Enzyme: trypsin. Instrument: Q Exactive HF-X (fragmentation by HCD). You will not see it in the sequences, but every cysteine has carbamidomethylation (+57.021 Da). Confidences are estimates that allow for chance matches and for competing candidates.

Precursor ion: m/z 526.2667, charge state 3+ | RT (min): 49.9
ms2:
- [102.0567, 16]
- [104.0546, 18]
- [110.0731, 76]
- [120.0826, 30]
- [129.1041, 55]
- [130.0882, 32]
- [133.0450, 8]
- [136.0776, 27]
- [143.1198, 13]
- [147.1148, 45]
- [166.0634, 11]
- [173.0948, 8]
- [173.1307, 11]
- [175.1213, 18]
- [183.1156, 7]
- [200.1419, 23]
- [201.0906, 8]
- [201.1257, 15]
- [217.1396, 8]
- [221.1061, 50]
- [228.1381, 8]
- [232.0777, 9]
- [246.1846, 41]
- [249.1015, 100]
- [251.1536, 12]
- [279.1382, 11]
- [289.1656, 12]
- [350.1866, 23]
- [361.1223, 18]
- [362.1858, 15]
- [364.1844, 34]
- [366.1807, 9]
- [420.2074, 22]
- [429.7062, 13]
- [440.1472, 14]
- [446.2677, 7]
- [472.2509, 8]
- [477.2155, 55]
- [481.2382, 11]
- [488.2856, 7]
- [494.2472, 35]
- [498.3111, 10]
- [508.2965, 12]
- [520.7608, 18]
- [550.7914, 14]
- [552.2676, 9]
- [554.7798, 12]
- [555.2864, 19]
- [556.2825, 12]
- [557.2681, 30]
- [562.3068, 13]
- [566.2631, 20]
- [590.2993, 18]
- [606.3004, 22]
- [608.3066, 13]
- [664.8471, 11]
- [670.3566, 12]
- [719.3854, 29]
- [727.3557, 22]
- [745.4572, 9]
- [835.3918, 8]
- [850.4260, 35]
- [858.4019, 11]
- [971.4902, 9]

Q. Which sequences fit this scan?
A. (pyro)-QHIDIHMICAEVK
Estimated probability: 99%

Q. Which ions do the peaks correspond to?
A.
b_2 249.1015
imm(H) 110.0731
y_1-H2O 129.1041
b_4 477.2155
a_2 221.1061
y_1 147.1148
y_2 246.1846
y_7 850.4260
y_8++ 494.2472
b_6++ 364.1844
y_1-NH3 130.0882
y_6 719.3854
y_5 606.3004
b_6 727.3557
b_9++ 566.2631
internal-CAE 361.1223
imm(M) 104.0546
b_5 590.2993
imm(E) 102.0567
b_3 362.1858
y_9++ 550.7914
y_10++ 608.3066
a_5 562.3068
b_7++ 429.7062
internal-HI 251.1536
y_11++ 664.8471
b_7 858.4019
b_8 971.4902
internal-HID 366.1807
b_2-NH3 232.0777
imm(C(cam)) 133.0450
internal-AE-CO 173.0948
internal-AE 201.0906
y_4 446.2677

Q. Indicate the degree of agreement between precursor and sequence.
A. The mass error is +15.5 ppm, as the calculated m/z is 526.2585.